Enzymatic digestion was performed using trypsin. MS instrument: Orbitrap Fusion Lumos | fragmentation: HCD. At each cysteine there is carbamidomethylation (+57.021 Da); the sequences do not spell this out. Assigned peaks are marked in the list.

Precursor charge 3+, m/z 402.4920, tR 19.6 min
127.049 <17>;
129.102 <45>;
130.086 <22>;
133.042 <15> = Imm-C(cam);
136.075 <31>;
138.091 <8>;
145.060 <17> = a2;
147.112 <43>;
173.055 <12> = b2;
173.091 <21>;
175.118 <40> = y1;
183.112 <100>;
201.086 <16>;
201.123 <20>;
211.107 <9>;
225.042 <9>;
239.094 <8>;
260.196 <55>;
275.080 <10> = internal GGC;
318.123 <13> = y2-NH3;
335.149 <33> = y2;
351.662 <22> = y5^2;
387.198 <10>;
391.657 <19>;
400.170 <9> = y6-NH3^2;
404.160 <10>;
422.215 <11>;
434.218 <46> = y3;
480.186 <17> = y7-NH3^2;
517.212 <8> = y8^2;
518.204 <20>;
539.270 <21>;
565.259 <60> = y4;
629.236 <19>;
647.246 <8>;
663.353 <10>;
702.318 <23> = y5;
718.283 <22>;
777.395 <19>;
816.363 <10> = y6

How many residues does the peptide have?
Residues: 10.

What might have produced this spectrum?
1. DGGCNHMVCR: 99%

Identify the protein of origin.
E3 ubiquitin-protein ligase ARIH1 (Arih1, Q9Z1K5), residues 352 to 361.

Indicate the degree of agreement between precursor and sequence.
By calculation the m/z is 402.4918, which means an error of +0.5 ppm.